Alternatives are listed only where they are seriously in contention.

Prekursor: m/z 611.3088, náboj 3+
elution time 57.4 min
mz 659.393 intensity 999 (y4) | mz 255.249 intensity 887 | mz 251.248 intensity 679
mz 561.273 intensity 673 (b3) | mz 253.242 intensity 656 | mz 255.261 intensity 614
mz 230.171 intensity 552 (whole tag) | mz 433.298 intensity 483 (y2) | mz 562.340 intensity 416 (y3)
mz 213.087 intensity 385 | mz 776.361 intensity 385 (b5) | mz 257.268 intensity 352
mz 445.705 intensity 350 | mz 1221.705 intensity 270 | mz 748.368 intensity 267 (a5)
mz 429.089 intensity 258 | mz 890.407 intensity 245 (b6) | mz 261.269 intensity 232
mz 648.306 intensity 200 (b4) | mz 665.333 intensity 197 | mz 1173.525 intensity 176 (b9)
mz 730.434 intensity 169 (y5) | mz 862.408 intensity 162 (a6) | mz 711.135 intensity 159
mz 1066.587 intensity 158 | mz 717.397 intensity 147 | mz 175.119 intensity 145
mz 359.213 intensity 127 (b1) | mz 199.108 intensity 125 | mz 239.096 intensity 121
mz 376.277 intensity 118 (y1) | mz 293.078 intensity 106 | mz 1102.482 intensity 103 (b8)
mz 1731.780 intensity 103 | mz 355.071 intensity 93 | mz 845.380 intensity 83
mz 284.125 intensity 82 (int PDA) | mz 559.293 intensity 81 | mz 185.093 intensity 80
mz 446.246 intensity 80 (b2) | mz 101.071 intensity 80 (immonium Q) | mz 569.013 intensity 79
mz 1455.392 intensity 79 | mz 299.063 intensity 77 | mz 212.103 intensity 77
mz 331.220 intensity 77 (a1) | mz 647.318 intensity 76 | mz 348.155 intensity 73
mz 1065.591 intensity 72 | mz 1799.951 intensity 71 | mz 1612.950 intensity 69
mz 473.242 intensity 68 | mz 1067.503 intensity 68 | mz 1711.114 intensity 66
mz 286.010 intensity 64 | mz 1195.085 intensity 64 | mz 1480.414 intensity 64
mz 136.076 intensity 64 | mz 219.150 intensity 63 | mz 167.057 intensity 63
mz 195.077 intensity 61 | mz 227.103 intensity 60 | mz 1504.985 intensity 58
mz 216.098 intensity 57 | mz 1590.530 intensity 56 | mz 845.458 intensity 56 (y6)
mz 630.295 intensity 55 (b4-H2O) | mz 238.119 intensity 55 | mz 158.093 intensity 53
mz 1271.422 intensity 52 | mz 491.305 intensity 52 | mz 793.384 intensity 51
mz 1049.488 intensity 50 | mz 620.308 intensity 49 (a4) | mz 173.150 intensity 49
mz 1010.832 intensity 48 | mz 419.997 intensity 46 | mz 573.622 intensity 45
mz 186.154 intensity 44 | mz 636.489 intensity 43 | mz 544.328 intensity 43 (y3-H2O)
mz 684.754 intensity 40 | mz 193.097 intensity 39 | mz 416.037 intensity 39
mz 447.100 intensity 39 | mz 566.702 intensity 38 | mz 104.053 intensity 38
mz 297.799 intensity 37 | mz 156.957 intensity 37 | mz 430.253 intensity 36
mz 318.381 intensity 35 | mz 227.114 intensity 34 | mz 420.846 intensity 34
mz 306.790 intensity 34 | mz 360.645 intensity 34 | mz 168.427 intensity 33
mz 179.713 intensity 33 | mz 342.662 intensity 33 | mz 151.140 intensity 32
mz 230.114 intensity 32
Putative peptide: (+229.16)-ESDSQNPDAPEGK(+229.16), 99%
Monoisotopic mass: 1830.9001 Da; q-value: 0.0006; Protein: Coatomer subunit alpha (A0A3Q2DRP1); Residues: 399-411; Order taken from the database: none

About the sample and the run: Organism of origin: Cyprinodon variegatus. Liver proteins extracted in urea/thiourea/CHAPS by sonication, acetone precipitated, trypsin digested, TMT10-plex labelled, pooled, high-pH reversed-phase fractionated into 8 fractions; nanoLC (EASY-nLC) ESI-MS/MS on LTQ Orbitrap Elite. The sample: run type: fraction series; material: liver; sex: male; TMT mix: 5 ethinyl estradiol 100 ng/L pools and 5 solvent control (DMSO) pools; time: 7 days exposure. enzyme=trypsin. Spectra were acquired on LTQ Orbitrap Elite.